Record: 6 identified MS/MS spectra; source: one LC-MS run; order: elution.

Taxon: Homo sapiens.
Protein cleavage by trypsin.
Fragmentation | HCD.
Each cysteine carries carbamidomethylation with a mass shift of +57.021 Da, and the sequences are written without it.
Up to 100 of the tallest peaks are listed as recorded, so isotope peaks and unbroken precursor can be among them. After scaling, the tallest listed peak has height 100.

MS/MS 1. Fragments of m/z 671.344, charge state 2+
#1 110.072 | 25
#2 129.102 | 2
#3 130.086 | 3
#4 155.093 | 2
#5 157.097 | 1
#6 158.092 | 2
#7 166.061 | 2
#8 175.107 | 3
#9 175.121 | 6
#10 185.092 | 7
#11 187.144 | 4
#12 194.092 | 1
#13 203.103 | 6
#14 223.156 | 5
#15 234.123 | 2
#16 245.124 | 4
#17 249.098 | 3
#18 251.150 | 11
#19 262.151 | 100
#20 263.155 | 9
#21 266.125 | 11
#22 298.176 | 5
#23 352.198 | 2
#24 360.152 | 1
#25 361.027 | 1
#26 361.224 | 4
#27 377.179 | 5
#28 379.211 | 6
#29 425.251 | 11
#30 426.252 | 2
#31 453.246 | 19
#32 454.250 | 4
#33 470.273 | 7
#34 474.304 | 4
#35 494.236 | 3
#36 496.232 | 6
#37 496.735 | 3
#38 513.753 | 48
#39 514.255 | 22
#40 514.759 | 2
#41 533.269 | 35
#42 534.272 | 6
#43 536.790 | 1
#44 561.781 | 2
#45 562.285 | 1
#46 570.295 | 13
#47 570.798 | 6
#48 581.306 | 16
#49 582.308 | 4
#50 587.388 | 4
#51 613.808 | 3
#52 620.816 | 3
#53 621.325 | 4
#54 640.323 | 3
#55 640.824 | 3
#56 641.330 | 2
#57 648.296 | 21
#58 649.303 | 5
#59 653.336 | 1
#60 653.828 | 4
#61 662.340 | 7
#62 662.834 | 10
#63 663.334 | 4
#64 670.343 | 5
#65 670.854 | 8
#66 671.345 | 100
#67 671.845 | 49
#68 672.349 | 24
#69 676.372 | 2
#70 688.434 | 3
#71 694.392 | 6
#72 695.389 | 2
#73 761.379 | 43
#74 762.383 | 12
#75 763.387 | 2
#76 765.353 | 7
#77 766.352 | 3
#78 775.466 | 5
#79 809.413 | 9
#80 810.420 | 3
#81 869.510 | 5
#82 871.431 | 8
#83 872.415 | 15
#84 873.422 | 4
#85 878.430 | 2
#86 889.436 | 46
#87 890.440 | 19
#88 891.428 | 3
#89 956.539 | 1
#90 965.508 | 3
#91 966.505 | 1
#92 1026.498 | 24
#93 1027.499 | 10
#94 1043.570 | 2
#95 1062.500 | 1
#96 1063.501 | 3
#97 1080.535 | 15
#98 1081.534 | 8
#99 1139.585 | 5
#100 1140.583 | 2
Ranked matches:
- TTLHQLDGVDSR (99%)
PTMs: none
Formula: C55H92N18O21
Intensity explained: 88%
Backbone bonds with an ion: 10 of 11
Protein: Protein inturned (INTU, Q9ULD6)
Residues: 630-641
Neutral mass: 1340.673 Da
Order taken from the database: G8-V9
Peak identities: 110.072 H immonium; 129.102 int(GV-CO); 157.097 int(GV); 158.092 y1-NH3+; 175.107 a2+; 175.121 y1+; 185.092 b2-H2O+; 203.103 b2+; 223.156 int(LH-CO); 245.124 y2-NH3+; 251.150 int(LH); 262.151 y2+; 263.155 y2+ 13C; 266.125 int(HQ); 298.176 b3-H2O+; 352.198 int(TLH); 360.152 y3-NH3+; 377.179 y3+; 379.211 int(LHQ); 425.251 a4+; 426.252 a4+ 13C; 453.246 b4+; 454.250 b4+ 13C; 494.236 int(HQLD); 513.753 y9++; 514.255 y9++ 13C; 514.759 y9++ 13C2; 533.269 y5+; 534.272 y5+ 13C; 561.781 y10-NH3++; 562.285 y10-NH3++ 13C; 570.295 y10++; 570.798 y10++ 13C; 581.306 b5+; 582.308 b5+ 13C; 620.816 y11++; 648.296 y6+; 649.303 y6+ 13C; 662.340 p-H2O++; 662.834 p-NH3++; 663.334 p-NH3++ 13C; 671.345 p++; 671.845 p++ 13C; 672.349 p++ 13C2; 694.392 b6+; 695.389 b6+ 13C; 761.379 y7+; 762.383 y7+ 13C; 763.387 y7+ 13C2; 809.413 b7+; 810.420 b7+ 13C; 871.431 y8-H2O+; 872.415 y8-NH3+; 873.422 y8-NH3+ 13C; 889.436 y8+; 890.440 y8+ 13C; 965.508 b9+; 966.505 b9+ 13C; 1026.498 y9+; 1027.499 y9+ 13C; 1063.501 b10-NH3+; 1080.535 b10+; 1081.534 b10+ 13C; 1139.585 y10+; 1140.583 y10+ 13C

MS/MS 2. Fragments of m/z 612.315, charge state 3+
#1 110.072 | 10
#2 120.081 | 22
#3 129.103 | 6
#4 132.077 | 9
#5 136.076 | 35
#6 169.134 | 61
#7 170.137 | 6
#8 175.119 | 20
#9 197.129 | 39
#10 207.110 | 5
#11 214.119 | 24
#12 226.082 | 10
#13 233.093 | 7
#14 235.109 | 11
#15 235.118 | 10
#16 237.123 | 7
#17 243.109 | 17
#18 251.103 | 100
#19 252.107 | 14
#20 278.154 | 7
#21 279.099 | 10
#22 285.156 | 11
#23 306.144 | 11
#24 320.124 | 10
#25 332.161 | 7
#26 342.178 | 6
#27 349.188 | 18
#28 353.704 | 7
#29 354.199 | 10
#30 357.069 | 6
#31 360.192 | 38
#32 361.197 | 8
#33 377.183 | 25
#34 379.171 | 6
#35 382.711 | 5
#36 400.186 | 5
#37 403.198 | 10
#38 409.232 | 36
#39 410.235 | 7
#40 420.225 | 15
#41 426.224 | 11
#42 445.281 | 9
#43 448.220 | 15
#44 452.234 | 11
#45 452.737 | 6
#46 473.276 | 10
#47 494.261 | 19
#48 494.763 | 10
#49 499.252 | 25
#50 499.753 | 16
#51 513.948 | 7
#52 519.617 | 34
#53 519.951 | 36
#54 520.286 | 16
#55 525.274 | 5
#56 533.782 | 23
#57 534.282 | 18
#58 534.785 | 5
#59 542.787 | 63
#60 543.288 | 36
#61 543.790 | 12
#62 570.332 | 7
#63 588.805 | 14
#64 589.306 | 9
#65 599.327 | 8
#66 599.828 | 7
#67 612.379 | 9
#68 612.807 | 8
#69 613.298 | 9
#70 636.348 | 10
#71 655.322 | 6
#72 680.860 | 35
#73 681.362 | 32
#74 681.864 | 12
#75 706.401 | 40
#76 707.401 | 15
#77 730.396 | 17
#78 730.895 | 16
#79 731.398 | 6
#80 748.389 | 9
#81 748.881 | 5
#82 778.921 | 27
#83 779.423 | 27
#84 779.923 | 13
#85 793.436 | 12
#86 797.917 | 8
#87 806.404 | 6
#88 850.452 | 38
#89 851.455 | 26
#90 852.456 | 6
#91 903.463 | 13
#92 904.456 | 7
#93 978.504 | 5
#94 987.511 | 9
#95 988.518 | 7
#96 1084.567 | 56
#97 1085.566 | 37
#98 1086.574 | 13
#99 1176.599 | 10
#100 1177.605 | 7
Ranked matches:
- DYPVYLPHGSPTVPHR (99%)
PTMs: none
Formula: C85H123N23O23
Intensity explained: 70%
Backbone bonds with an ion: 11 of 15
Protein: Protein fuzzy homolog (FUZ, Q9BT04)
Residues: 219-234
Neutral mass: 1833.923 Da
Order taken from the database: D1-Y2, P11-V13, P14-H15
Peak identities: 110.072 H immonium; 136.076 Y immonium; 169.134 int(PV-CO); 170.137 int(PV-CO) 13C; 175.119 y1+; 197.129 int(PV); 235.118 int(PH); 251.103 a2+; 252.107 a2+ 13C; 279.099 b2+; 353.704 y6++; 360.192 int(YPV); 361.197 int(YPV) 13C; 379.171 int(PHGS); 409.232 y3+; 410.235 y3+ 13C; 473.276 int(PVYL); 494.261 y9++; 494.763 y9++ 13C; 519.617 y14+++; 519.951 y14+++ 13C; 520.286 y14+++ 13C2; 533.782 y10-H2O++; 534.282 y10-H2O++ 13C; 534.785 y10-H2O++ 13C2; 542.787 y10++; 543.288 y10++ 13C; 543.790 y10++ 13C2; 570.332 int(PVYLP); 599.327 y11++; 599.828 y11++ 13C; 655.322 b12-H2O++; 680.860 y12++; 681.362 y12++ 13C; 681.864 y12++ 13C2; 706.401 y6+; 707.401 y6+ 13C; 730.396 y13++; 730.895 y13++ 13C; 731.398 y13++ 13C2; 778.921 y14++; 779.423 y14++ 13C; 779.923 y14++ 13C2; 793.436 y7+; 850.452 y8+; 851.455 y8+ 13C; 852.456 y8+ 13C2; 987.511 y9+; 988.518 y9+ 13C; 1084.567 y10+; 1085.566 y10+ 13C; 1086.574 y10+ 13C2

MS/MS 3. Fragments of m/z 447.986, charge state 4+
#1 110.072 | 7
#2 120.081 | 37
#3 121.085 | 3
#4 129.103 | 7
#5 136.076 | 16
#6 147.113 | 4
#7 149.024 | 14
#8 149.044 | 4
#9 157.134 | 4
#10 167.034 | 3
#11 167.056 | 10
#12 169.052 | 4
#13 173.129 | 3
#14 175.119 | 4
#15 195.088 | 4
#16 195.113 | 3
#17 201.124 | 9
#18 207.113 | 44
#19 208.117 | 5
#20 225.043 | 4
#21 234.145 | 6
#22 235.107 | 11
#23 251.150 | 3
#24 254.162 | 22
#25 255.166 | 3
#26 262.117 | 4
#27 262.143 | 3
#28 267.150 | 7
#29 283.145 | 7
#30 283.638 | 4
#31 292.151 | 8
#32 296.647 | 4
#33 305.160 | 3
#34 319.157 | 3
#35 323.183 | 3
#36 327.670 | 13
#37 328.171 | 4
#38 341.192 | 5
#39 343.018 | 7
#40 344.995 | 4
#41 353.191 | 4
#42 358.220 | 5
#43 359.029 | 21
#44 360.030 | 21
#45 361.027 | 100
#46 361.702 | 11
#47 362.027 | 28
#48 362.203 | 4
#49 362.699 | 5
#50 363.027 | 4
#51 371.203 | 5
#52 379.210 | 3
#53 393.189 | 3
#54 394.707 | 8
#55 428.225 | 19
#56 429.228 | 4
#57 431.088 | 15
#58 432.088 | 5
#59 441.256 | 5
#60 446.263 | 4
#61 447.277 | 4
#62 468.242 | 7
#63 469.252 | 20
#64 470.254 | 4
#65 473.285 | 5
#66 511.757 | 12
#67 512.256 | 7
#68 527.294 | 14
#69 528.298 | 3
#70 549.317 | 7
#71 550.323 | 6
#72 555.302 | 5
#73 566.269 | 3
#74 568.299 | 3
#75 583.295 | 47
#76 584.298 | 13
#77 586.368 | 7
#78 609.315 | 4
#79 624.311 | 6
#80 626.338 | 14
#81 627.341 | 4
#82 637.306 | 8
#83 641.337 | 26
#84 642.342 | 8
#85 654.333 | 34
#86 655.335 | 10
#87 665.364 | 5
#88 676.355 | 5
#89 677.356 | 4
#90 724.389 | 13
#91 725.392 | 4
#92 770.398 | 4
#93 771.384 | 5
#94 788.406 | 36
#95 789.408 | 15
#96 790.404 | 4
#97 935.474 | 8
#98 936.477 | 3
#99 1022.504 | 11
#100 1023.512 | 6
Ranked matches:
- RPSQNAISFFNVGHSK (99%)
PTMs: none
Formula: C79H121N25O23
Intensity explained: 61%
Backbone bonds with an ion: 14 of 15
Protein: Oxysterol-binding protein-related protein 11 (OSBPL11, Q9BXB4)
Residues: 187-202
Neutral mass: 1787.915 Da
Order taken from the database: R1-P2
Peak identities: 110.072 H immonium; 120.081 F immonium; 121.085 F immonium 13C; 129.103 y1-H2O+; 147.113 y1+; 173.129 int(IS-CO); 195.088 int(GH); 201.124 int(IS); 207.113 int(SF-CO); 208.117 int(SF-CO) 13C; 234.145 y2+; 235.107 int(SF); 254.162 b2+; 255.166 b2+ 13C; 262.117 int(FN); 283.145 b5-H2O++; 283.638 b5-NH3++; 292.151 b5++; 319.157 b6-NH3++; 323.183 b3-H2O+; 327.670 b6++; 328.171 b6++ 13C; 341.192 b3+; 353.191 y3-H2O+; 371.203 y3+; 394.707 y7++; 428.225 y4+; 429.228 y4+ 13C; 441.256 a4+; 468.242 y8++; 469.252 b4+; 470.254 b4+ 13C; 511.757 y9++; 512.256 y9++ 13C; 527.294 y5+; 528.298 y5+ 13C; 555.302 a5+; 566.269 b5-NH3+; 568.299 y10++; 583.295 b5+; 584.298 b5+ 13C; 624.311 y6-NH3+; 626.338 a6+; 627.341 a6+ 13C; 637.306 b6-NH3+; 641.337 y6+; 642.342 y6+ 13C; 654.333 b6+; 655.335 b6+ 13C; 770.398 y7-H2O+; 771.384 y7-NH3+; 788.406 y7+; 789.408 y7+ 13C; 790.404 y7+ 13C2; 935.474 y8+; 936.477 y8+ 13C; 1022.504 y9+; 1023.512 y9+ 13C

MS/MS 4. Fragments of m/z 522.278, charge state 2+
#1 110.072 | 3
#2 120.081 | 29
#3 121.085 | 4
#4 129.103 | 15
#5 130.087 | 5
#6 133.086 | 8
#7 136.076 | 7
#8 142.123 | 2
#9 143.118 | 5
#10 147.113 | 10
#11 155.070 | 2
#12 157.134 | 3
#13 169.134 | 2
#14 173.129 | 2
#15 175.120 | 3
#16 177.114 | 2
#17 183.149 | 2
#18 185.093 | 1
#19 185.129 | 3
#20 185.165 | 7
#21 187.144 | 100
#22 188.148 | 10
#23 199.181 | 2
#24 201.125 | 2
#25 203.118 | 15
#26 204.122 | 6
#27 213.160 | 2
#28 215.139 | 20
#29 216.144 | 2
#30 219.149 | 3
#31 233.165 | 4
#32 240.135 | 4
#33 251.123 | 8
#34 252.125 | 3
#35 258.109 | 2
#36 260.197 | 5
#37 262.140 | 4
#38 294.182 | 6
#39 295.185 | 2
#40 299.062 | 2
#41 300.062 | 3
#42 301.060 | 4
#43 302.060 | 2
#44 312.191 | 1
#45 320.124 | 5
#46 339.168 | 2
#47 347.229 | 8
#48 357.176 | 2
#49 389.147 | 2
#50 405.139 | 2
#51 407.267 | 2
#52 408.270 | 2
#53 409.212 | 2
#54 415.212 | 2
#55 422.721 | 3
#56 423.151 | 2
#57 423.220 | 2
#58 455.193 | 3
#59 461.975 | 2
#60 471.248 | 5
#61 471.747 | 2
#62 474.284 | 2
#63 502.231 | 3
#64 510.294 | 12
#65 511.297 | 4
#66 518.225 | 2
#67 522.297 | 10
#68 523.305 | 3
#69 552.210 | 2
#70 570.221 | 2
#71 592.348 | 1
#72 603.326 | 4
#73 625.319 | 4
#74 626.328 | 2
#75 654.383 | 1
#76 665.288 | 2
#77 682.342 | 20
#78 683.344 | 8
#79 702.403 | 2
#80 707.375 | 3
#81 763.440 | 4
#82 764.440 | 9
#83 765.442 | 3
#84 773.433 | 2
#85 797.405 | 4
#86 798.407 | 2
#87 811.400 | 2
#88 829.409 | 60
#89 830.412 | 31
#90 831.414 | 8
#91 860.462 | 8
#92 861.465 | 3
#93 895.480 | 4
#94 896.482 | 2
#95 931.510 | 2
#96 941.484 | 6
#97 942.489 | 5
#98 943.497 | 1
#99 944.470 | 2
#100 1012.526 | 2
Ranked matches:
- TLFGDYSLK (99%)
PTMs: none
Formula: C49H74N10O15
Intensity explained: 61%
Backbone bonds with an ion: 7 of 8
Protein: Protein inturned (INTU, Q9ULD6)
Residues: 695-703
Neutral mass: 1042.541 Da
Order taken from the database: T1-L2
Peak identities: 120.081 F immonium; 121.085 F immonium 13C; 129.103 y1-H2O+; 130.087 y1-NH3+; 136.076 Y immonium; 147.113 y1+; 173.129 int(SL-CO); 187.144 a2+; 188.148 a2+ 13C; 201.125 int(SL); 215.139 b2+; 216.144 b2+ 13C; 260.197 y2+; 320.124 int(FGD); 347.229 y3+; 415.212 y7++; 423.151 int(GDYS); 510.294 y4+; 511.297 y4+ 13C; 625.319 y5+; 626.328 y5+ 13C; 682.342 y6+; 683.344 y6+ 13C; 811.400 y7-H2O+; 829.409 y7+; 830.412 y7+ 13C; 831.414 y7+ 13C2

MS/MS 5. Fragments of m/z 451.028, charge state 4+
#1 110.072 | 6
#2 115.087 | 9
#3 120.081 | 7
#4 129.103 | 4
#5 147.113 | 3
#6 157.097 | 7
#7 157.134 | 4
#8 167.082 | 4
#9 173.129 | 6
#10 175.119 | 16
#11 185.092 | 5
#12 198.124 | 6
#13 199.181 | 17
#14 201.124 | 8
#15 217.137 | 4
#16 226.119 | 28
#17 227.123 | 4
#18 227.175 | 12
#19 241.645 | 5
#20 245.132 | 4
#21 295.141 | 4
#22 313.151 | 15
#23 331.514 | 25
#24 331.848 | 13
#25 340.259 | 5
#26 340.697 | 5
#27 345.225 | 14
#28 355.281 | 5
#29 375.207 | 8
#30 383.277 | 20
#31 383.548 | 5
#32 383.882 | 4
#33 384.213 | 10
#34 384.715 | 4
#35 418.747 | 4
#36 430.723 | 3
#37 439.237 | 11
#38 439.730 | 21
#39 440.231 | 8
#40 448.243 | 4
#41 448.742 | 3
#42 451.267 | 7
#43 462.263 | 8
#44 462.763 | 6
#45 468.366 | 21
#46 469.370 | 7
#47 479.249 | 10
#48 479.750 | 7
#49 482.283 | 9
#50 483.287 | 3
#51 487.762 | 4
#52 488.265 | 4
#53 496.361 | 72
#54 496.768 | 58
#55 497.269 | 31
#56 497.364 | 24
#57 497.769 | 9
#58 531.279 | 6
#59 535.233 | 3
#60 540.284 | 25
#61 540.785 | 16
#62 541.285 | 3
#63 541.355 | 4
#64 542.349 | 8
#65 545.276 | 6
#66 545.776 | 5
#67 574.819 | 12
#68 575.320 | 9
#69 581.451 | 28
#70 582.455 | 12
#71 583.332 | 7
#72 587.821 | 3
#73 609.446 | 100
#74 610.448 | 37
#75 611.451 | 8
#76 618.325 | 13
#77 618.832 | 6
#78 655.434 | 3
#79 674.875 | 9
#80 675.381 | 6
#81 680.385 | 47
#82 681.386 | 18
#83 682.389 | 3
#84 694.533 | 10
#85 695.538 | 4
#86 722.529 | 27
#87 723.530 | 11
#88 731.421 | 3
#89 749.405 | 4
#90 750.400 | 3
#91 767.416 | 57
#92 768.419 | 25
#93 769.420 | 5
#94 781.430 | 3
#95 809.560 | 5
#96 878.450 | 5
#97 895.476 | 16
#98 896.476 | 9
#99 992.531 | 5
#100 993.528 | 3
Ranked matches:
- RLLLLLSPQSPTHGLR (99%)
PTMs: none
Formula: C81H141N25O21
Intensity explained: 85%
Backbone bonds with an ion: 12 of 15
Protein: Protein fuzzy homolog (FUZ, Q9BT04)
Residues: 389-404
Neutral mass: 1800.083 Da
Order taken from the database: R1-L3, G14-L15
Peak identities: 110.072 H immonium; 157.097 int(SP-CO); 167.082 int(SP-H2O); 173.129 int(LS-CO); 175.119 y1+; 185.092 int(SP); 198.124 int(PQ-CO); 199.181 int(LL-CO); 201.124 int(LS); 226.119 int(PQ); 227.123 int(PQ) 13C; 227.175 int(LL); 241.645 y4++; 295.141 int(SPQ-H2O); 313.151 int(SPQ); 331.514 y9+++; 331.848 y9+++ 13C; 340.259 int(LLL); 340.697 y6++; 345.225 y3+; 355.281 a3+; 375.207 y7-H2O++; 383.277 b3+; 384.213 y7++; 384.715 y7++ 13C; 439.237 y8-H2O++; 439.730 y8-NH3++; 440.231 y8-NH3++ 13C; 448.243 y8++; 448.742 y8++ 13C; 468.366 a4+; 469.370 a4+ 13C; 482.283 y4+; 483.287 y4+ 13C; 487.762 y9-H2O++; 488.265 y9-H2O++ 13C; 496.361 b4+; 496.768 y9++; 497.269 y9++ 13C; 497.364 b4+ 13C; 497.769 y9++ 13C2; 531.279 y10-H2O++; 540.284 y10++; 540.785 y10++ 13C; 541.285 y10++ 13C2; 581.451 a5+; 582.455 a5+ 13C; 583.332 y5+; 587.821 y11-H2O++; 609.446 b5+; 610.448 b5+ 13C; 611.451 b5+ 13C2; 680.385 y6+; 681.386 y6+ 13C; 682.389 y6+ 13C2; 694.533 a6+; 695.538 a6+ 13C; 722.529 b6+; 723.530 b6+ 13C; 749.405 y7-H2O+; 767.416 y7+; 768.419 y7+ 13C; 769.420 y7+ 13C2; 809.560 b7+; 878.450 y8-NH3+; 895.476 y8+; 896.476 y8+ 13C; 992.531 y9+; 993.528 y9+ 13C

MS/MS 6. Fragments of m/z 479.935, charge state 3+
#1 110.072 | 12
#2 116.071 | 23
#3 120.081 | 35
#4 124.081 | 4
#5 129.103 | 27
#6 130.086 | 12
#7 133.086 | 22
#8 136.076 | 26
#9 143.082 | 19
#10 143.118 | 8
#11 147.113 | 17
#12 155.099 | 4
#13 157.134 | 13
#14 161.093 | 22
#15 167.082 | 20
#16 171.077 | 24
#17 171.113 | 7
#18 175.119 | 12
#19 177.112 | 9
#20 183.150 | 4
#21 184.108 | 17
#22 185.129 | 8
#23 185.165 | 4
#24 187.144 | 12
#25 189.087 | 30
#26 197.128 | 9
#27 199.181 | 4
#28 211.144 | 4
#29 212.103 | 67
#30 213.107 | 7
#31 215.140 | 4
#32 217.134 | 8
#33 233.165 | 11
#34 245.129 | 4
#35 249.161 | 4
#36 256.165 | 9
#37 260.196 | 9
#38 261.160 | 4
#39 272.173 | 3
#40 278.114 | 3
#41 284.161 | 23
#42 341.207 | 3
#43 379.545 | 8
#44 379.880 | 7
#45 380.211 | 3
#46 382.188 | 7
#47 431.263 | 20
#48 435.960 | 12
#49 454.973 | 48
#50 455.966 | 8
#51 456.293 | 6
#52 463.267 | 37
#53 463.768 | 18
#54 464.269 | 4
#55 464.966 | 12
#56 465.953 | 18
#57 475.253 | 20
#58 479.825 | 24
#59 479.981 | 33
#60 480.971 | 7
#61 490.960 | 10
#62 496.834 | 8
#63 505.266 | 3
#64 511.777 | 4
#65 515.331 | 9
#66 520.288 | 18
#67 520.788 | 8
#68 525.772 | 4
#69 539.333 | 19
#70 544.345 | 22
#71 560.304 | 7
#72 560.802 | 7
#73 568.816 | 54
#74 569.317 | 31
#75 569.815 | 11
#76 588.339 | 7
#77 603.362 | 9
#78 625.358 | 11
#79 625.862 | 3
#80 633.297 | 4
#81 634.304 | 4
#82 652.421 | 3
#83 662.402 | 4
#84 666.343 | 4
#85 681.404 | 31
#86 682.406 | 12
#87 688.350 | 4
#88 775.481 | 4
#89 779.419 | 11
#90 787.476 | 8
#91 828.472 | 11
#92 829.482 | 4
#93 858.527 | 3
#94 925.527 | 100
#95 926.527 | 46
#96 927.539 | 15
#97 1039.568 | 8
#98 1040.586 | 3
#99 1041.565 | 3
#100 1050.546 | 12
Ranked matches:
- STLPNPFHLGNLK (99%)
PTMs: none
Formula: C66H104N18O18
Intensity explained: 61%
Backbone bonds with an ion: 10 of 12
Protein: Protein inturned (INTU, Q9ULD6)
Residues: 763-775
Neutral mass: 1436.783 Da
Order taken from the database: S1-T2, G10-N11
Peak identities: 110.072 H immonium; 120.081 F immonium; 129.103 y1-H2O+; 130.086 y1-NH3+; 143.118 int(LG-CO); 147.113 y1+; 161.093 a2+; 171.077 b2-H2O+; 171.113 int(LG); 183.150 int(LP-CO); 184.108 int(PN-CO); 187.144 int(TL-CO); 189.087 b2+; 197.128 int(TL-H2O); 211.144 int(LP); 212.103 int(PN); 213.107 int(PN) 13C; 215.140 int(TL); 217.134 int(PF-CO); 245.129 int(PF); 260.196 y2+; 284.161 b3-H2O+; 341.207 y6++; 379.545 y10+++; 379.880 y10+++ 13C; 380.211 y10+++ 13C2; 382.188 int(PFH); 431.263 y4+; 463.267 y8++; 463.768 y8++ 13C; 464.269 y8++ 13C2; 511.777 y9-NH3++; 520.288 y9++; 520.788 y9++ 13C; 544.345 y5+; 560.304 y10-NH3++; 560.802 y10-NH3++ 13C; 568.816 y10++; 569.317 y10++ 13C; 569.815 y10++ 13C2; 625.358 y11++; 625.862 y11++ 13C; 681.404 y6+; 682.406 y6+ 13C; 828.472 y7+; 829.482 y7+ 13C; 925.527 y8+; 926.527 y8+ 13C; 1039.568 y9+